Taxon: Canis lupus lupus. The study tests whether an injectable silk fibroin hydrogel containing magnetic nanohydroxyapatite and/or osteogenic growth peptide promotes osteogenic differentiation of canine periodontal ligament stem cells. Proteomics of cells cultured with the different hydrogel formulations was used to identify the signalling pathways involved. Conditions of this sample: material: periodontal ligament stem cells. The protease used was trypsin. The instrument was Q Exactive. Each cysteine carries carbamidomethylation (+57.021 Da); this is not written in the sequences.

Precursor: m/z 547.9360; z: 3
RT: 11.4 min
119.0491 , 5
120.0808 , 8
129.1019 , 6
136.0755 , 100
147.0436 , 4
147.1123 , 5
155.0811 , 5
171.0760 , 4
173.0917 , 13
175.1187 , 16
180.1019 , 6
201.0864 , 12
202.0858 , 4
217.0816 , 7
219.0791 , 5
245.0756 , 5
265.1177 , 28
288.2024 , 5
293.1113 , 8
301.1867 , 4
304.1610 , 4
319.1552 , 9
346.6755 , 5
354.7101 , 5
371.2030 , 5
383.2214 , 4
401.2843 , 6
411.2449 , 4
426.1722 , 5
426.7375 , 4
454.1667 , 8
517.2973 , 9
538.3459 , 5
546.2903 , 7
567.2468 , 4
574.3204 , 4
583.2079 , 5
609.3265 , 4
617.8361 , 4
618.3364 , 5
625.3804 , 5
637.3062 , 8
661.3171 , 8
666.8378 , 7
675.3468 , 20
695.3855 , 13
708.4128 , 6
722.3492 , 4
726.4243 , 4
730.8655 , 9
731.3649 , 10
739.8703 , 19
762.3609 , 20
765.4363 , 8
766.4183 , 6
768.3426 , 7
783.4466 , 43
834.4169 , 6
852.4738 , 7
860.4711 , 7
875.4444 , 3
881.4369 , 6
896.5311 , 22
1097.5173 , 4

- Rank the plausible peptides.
  YEDSNHLGTSHLLR [confident]

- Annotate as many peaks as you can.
  136.08,Imm-Y
175.12,y1+
217.08,internal ED-CO
245.08,internal ED
265.12,a2+
288.20,y2+
293.11,b2+
354.71,y6-H2O++
383.22,y7-H2O++
401.28,y3+
454.17,internal DSNH
517.30,y9++
538.35,y4+
574.32,y10++
609.33,y11-NH3++
617.84,y11++
618.34,y11++ iso1
625.38,y5+
666.84,y12-NH3++
675.35,y12++
708.41,y6-H2O+
726.42,y6+
730.87,y13-H2O++
731.36,y13-H2O++ iso1
739.87,y13++
765.44,y7-H2O+
766.42,y7-NH3+
783.45,y7+
896.53,y8+

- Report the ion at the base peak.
  The identity of the m/z 136.0755 peak is Imm-Y: the immonium ion of tyrosine.

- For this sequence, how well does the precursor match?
  The error is -2.7 ppm relative to the theoretical m/z of 547.9375.

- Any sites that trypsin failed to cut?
  No.

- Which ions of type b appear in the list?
  b2.